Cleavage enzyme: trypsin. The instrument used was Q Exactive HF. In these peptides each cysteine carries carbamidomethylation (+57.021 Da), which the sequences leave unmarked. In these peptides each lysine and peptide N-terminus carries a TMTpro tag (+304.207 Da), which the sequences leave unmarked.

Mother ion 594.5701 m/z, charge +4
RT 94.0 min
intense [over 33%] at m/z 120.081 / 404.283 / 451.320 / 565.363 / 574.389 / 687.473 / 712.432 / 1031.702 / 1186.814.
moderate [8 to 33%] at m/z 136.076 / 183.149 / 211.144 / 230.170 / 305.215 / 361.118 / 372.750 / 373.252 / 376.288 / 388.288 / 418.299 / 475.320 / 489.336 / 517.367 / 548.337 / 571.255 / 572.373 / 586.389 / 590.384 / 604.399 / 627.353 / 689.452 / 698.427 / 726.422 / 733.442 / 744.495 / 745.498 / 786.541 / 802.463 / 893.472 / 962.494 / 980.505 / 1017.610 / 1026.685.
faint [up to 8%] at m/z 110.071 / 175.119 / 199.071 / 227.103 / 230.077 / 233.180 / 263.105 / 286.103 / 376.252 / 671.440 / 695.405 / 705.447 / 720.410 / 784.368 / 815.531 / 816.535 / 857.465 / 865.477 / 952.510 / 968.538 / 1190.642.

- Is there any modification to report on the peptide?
  No.

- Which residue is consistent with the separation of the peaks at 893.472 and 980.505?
  The step is 87.033; serine (S) has residue mass 87.032 and matches it.

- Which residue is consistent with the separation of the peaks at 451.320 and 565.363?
  Here the gap is 114.043, a match for asparagine (N) with its residue mass of 114.043.

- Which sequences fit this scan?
  1. VLSECSPLMNDIFNK	very strong, 99%

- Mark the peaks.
  imm(F) = 120.081, intact tag = 305.215, internal-MND = 361.118, a1 = 376.288, b1 = 404.283, y1 = 451.320, b2 = 517.367, y2-NH3 = 548.337, y2 = 565.363, internal-PLMND = 571.255, b3-H2O = 586.389, b3 = 604.399, y3-NH3 = 695.405, a4 = 705.447, y3 = 712.432, b4 = 733.442, a5 = 865.477, b5 = 893.472, a6 = 952.510, b6-H2O = 962.494, b6 = 980.505, b8 = 1190.642